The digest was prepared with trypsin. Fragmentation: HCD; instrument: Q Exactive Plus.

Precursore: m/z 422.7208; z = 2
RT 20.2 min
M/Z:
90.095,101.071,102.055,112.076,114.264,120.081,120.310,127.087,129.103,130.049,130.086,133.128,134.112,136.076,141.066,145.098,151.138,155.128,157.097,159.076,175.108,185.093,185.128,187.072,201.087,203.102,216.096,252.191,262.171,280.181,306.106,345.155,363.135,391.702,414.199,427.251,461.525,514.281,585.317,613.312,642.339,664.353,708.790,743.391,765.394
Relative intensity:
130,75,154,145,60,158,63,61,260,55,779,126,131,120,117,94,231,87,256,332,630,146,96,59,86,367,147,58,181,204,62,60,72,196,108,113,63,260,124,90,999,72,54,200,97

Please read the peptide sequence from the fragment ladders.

Converting the precursor at m/z 422.7208 (2+) to neutral mass gives 843.427 Da.

The y series goes from the C-terminus, and its starting value is water plus a proton (19.018):
y1 151.138: +132.120 = K(+4.03)
y2 280.181: +129.043 = E
y3 427.251: +147.070 = F
y4 514.281: +87.030 = S
y5 585.317: +71.036 = A
y6 642.339: +57.022 = G
y7 743.391: +101.052 = T
Going from the last y ion to the whole peptide (MH+): 101.04 = T

Match = TTGASFEK[Label:2H(4)], mass (calc.) = 843.428 Da.

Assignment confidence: high, 99%
Peak annotations: Imm-E at 102.06; Imm-F at 120.08; y1-H2O at 133.13; y1-NH3 at 134.11; internal-TG-H2O at 141.07; y1 at 151.14; internal-TG at 159.08; a2 at 175.11; b2-H2O at 185.09; b2 at 203.10; internal-GAS at 216.10; y2-H2O at 262.17; y2 at 280.18; y3 at 427.25; y4 at 514.28; y5 at 585.32; y6 at 642.34; y7 at 743.39